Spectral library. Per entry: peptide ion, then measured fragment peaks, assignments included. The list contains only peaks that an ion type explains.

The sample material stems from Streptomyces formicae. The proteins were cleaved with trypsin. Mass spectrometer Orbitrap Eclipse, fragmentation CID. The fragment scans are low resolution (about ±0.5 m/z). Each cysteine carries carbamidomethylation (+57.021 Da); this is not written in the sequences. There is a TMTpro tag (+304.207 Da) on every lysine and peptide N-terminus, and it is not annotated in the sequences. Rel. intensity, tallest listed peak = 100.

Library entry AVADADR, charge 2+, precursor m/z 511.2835
175.09 22 y1
361.16 92 y3
376.21 9 b1
475.28 9 b2
476.12 13 y4
502.27 36 p-H2O++
546.35 5 b3
646.35 7 y6
661.39 100 b4
732.45 5 b5
847.47 62 b6
Confidence: very high, 99%

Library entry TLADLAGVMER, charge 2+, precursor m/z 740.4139
406.24 10 b1
418.16 7 y3-NH3
590.49 8 b3
591.29 8 y5
705.44 100 b4
731.53 34 p-H2O++
775.42 91 y7
776.30 12 y7 isotope
818.49 11 b5
889.49 10 b6
890.43 12 y8
946.61 14 b7
961.54 13 y9
1045.56 19 b8
1074.53 18 y10
1305.66 19 b10
Confidence: very high, 99%